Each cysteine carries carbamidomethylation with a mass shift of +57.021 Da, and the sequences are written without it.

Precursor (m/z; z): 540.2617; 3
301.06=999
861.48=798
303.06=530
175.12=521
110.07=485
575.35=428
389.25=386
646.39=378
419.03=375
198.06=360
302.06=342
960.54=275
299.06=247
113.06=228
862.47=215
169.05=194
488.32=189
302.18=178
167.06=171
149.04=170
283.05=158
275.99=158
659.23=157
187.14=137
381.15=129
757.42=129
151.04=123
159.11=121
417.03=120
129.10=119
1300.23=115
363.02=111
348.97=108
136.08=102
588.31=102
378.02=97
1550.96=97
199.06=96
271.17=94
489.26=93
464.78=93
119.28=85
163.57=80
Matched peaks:
y1 175.12
y3 389.25
y4 488.32
y5 575.35
y6 646.39
y8 861.48
y9 960.54
b5 659.23
y2-NH3 271.17
y7-NH3 757.42
internal-ENH 381.15
H immonium 110.07
Sequence: M(+15.99)MENHVSQASVTIR
Confidence: toss-up
Close rivals: MM(+15.99)ENHVSQASVTIR, toss-up
The site of the modification is ambiguous.
Precursor neutral mass: 1617.763 Da

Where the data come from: The biological material was derived from Homo sapiens. Experimental condition: treatment: bait MBTPS1 (S1P); extract: co-immunoprecipitation. The proteins were cleaved with trypsin. The fragmentation method was HCD, and the measurements were made on TripleTOF 5600.